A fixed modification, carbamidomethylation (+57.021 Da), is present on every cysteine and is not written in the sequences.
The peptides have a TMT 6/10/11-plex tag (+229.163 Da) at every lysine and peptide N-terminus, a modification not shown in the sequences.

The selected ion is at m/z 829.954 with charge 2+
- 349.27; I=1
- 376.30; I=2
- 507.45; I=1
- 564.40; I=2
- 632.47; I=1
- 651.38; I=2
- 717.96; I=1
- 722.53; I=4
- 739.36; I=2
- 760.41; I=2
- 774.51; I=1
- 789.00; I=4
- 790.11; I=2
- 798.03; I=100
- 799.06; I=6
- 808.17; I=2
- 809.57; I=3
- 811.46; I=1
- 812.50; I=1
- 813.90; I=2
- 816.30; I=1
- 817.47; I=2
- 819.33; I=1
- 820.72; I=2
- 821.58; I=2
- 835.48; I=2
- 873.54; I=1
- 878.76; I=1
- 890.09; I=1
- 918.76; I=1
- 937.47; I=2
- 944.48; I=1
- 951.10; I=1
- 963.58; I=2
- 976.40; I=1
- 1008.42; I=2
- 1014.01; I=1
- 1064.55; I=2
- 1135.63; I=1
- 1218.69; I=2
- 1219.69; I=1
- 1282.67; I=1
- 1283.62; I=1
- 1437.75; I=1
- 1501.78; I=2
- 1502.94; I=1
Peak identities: y5+ 722.53, y4+ 651.38, y1+ 376.30, y8+ 1064.55, y7+ 963.58, b7+ 1008.42, b6+ 937.47, b10+ 1283.62
Sequence: FM(ox)ATQIASGMK [90%]
Modifications: oxidation on M2; Elemental formula: C67[13C]8H125N15[15N]2O20S2; Calculated monoisotopic mass: 1657.8937 Da; Explained intensity: 11%; Bonds covered: 5 of 10; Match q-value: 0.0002; From protein: Discoidin domain-containing receptor 2 (DDR2, Q16832); Residues: 689-699; Protein's organism: Homo sapiens; Neutral mass: 1657.893 Da

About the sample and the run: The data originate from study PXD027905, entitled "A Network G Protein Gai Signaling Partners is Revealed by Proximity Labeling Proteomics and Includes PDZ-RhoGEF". Source species: Homo sapiens. Reduction with DTT, chloroacetamide alkylation, trypsin digestion, C18 desalting, TMT10plex labeling, pooled, high-pH reversed-phase fractionation into 8 fractions; nano-LC C18 50 cm, Orbitrap Fusion, multinotch SPS-MS3 quantitation. Proteins were cut into peptides with trypsin. Spectra were recorded on Orbitrap Fusion using CID fragmentation. Fragments were measured at unit resolution, so match them within 0.5 m/z.